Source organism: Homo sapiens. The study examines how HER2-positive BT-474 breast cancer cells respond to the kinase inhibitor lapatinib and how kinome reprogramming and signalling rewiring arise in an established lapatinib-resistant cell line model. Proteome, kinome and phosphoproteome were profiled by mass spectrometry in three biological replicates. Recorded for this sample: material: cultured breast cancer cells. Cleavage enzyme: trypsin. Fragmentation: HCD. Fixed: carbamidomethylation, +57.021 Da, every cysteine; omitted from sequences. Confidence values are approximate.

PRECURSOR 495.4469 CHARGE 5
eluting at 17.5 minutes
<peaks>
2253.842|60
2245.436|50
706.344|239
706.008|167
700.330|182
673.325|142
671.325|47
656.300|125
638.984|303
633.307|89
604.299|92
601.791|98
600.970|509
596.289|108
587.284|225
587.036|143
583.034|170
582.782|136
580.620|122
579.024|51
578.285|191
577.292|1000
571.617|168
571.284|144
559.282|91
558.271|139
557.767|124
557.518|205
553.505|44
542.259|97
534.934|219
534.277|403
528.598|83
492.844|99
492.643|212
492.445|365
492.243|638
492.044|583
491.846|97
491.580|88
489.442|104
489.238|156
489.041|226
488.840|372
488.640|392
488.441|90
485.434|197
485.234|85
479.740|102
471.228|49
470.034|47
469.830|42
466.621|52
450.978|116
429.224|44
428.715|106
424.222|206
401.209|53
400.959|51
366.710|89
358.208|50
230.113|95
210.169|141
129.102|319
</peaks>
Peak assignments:
* 129.102 = y_1-H2O
* 358.208 = b_3
* 366.710 = y_6²⁺
* 424.222 = y_7²⁺
* 469.830 = y_20⁵⁺
* 470.034 = y_20⁵⁺ iso1
* 479.740 = y_8-H2O²⁺
* 491.846 = precursor-H2O⁵⁺
* 492.044 = precursor-NH3⁵⁺
* 492.243 = precursor-NH3⁵⁺ iso1
* 492.445 = precursor-NH3⁵⁺ iso2
* 492.643 = precursor-NH3⁵⁺ iso3
* 534.277 = y_13³⁺
* 542.259 = b_5-NH3
* 558.271 = b_10²⁺
* 559.282 = b_5
* 577.292 = y_14³⁺
* 600.970 = y_15³⁺
* 601.791 = y_10²⁺
* 633.307 = b_16³⁺
* 638.984 = y_16³⁺
* 656.300 = b_6-NH3
* 671.325 = y_11-NH3²⁺
* 673.325 = b_6
* 706.008 = y_18³⁺
* 706.344 = y_18³⁺ iso1
Sequence: KTQSNNAENKRPEEDRESGRK (0.99)
Modifications: none | Theoretical neutral mass: 2472.2065 Da | Precursor mass error: -3.4 ppm | Explained intensity: 55% | Cleavages seen: 11 of 20 | Observed mass: 2472.198 Da